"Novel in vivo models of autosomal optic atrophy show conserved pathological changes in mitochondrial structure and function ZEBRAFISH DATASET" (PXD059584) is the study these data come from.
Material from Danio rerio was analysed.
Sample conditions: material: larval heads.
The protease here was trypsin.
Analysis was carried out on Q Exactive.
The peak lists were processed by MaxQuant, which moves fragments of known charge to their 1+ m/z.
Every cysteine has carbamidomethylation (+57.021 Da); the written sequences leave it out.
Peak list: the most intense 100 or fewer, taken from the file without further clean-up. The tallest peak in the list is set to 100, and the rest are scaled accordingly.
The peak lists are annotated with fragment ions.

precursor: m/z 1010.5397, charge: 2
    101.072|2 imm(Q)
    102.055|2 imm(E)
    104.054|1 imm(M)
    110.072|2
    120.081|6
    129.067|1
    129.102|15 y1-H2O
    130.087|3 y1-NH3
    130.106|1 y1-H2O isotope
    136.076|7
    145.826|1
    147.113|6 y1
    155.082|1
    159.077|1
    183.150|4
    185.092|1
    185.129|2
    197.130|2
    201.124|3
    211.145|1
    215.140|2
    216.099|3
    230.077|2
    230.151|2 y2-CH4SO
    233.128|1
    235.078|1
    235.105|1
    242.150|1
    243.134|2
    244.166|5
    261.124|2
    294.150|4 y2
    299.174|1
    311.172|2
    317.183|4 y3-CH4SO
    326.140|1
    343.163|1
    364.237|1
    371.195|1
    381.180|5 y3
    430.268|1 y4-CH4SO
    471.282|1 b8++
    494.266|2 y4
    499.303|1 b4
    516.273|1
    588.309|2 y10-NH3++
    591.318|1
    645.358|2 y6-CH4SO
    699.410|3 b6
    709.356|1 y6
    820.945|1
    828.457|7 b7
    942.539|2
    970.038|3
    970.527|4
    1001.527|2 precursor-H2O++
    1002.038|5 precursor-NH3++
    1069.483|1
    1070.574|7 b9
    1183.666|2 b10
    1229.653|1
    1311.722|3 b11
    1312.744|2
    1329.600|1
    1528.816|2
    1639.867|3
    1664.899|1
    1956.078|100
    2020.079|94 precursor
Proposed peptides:
* RTLQSLEIELQSQLSM(+15.99)K	99%
Modifications: oxidation on M16 | Molecular formula: C85H150N24O30S | Error: -1.1 ppm | Explained intensity: 49% | Bond coverage: 11 of 16 | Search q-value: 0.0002 | Residues the ladder does not order: R1-Q4, S5-L6, S12-Q13